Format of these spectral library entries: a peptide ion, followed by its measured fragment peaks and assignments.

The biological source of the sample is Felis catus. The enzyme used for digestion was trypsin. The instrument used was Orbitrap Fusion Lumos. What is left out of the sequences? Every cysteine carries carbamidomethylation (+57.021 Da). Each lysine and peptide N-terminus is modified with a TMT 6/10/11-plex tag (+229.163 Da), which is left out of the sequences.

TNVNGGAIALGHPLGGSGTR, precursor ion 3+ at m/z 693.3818
BEGIN PEAKS
110.071:254 imm(H)
167.093:50
175.119:63 y1
230.170:124 whole tag
376.275:41
377.706:55
386.712:76
422.230:72
441.234:56 y9^2
445.261:74 b2
478.771:40
514.291:50
534.264:119 y6
544.329:43 b3
558.344:36
647.348:54 y7
653.871:42 y14^2
658.371:37 b4
661.395:999
672.068:140
684.359:41
687.375:48 precursor-18^3
726.389:40 y8-18
727.370:38 y8-17
744.400:878 y8
748.454:41
772.415:177 b6
815.458:66 a7
843.452:447 b7
881.460:84 y9
938.482:200 y10
956.535:140 b8
1027.573:210 b9
1051.565:122 y11
1122.599:117 y12
1140.656:95 b10
1165.648:100
1197.678:228 b11
1229.597:70
1231.602:66
END PEAKS
ID confidence: 99%

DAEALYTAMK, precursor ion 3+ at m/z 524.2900
BEGIN PEAKS
102.055:29 imm(E)
110.071:65
120.080:49
136.075:621 imm(Y)
145.097:60 int. TA-28
173.092:29 int. TA
230.081:80
230.170:203 whole tag
237.123:37 int. YT-28
247.107:92 int. YT-18
248.181:27
265.118:28 int. YT
308.660:47
320.171:26
345.198:37 b1
360.190:28
376.276:576 y1
416.233:45 b2
460.316:51
488.253:33
489.360:59
504.335:38
507.316:719 y2
509.774:65
517.283:29 a3
545.277:350 b3
578.353:436 y3
588.320:92 a4
616.313:999 b4
679.400:321 y4
689.385:38
696.428:30
701.404:94 a5
711.388:30 b5-18
729.398:892 b5
824.454:63 y5-18
837.413:31
842.464:71 y5
892.459:103 b6
975.498:43 b7-18
END PEAKS
ID confidence: 99%